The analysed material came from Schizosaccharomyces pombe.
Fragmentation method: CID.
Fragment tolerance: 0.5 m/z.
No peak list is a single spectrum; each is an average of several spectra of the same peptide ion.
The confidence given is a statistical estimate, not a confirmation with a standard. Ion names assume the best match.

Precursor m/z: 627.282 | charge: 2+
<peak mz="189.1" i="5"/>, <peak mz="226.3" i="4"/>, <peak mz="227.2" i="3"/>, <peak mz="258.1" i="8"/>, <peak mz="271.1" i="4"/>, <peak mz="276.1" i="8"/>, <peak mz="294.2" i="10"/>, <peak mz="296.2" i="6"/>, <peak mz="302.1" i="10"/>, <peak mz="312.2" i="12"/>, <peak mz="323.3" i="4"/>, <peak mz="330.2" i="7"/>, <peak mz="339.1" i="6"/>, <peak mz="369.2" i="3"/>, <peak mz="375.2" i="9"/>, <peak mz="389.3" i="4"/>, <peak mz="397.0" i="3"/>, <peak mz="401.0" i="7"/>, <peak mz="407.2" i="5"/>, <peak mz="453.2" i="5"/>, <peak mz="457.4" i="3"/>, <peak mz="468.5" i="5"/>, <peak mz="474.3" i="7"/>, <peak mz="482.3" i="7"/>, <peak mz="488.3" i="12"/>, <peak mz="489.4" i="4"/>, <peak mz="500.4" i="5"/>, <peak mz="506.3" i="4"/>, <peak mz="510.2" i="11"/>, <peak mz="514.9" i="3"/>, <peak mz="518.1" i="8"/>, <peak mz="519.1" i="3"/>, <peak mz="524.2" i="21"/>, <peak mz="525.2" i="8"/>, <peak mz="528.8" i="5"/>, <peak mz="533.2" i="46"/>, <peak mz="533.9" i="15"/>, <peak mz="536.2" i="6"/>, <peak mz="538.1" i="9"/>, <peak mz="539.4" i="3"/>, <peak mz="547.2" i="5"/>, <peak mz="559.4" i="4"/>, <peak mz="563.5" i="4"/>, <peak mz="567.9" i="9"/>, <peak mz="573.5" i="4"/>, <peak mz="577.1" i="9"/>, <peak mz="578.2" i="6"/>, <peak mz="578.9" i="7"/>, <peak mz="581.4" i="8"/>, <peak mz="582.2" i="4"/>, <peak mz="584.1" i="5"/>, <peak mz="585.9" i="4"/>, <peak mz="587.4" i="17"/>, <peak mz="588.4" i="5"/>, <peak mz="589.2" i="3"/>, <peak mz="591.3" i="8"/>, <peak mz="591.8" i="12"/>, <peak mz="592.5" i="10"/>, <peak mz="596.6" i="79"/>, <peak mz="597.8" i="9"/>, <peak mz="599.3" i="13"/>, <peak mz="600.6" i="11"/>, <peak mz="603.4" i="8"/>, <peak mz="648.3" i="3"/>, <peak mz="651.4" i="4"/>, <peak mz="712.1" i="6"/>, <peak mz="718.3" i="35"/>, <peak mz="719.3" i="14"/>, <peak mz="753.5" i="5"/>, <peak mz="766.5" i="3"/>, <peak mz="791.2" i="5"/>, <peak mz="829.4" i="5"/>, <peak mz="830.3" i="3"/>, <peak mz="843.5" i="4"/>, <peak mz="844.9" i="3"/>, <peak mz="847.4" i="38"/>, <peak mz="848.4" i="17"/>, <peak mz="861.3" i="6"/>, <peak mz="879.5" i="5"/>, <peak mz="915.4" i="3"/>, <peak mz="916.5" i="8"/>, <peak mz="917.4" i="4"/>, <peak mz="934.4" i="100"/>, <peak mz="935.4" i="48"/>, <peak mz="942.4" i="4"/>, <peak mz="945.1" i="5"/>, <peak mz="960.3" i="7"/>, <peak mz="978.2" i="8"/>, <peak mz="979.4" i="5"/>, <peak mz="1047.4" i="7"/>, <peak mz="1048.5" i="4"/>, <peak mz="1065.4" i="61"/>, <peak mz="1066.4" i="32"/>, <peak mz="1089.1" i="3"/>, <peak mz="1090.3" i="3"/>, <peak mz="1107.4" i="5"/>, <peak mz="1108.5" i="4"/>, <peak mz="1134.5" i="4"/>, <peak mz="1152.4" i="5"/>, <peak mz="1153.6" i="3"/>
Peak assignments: [(934.4, "y8"), (1065.4, "y9"), (935.4, "y8 isotope"), (533.2, "y9^2+"), (847.4, "y7"), (718.3, "y6"), (1066.4, "y9 isotope"), (524.2, "y9-H2O^2+"), (848.4, "y7 isotope"), (719.3, "y6 isotope"), (488.3, "y4"), (302.1, "b3-H2O"), (375.2, "y3"), (567.9, "y10-H2O^2+"), (603.4, "y5"), (276.1, "y2"), (258.1, "y2-H2O"), (916.5, "y8-H2O"), (518.1, "b5-H2O"), (960.3, "b9-H2O"), (1047.4, "y9-H2O"), (861.3, "b8-H2O"), (536.2, "b5"), (407.2, "b4"), (189.1, "b2"), (1107.4, "b10"), (829.4, "y7-H2O"), (1152.4, "y10"), (1108.5, "b10 isotope"), (1134.5, "y10-H2O"), (489.4, "y4 isotope"), (1153.6, "y10 isotope"), (519.1, "b5-H2O isotope")]
Suggested sequence: TSMSEDDLVEK (0.99)
Modified residues: none
Formula: C50H84N12O23S
Explained intensity: 54%
Cleavages seen: 10 of 10
Taxon: Schizosaccharomyces pombe
Stretches of unproven order: none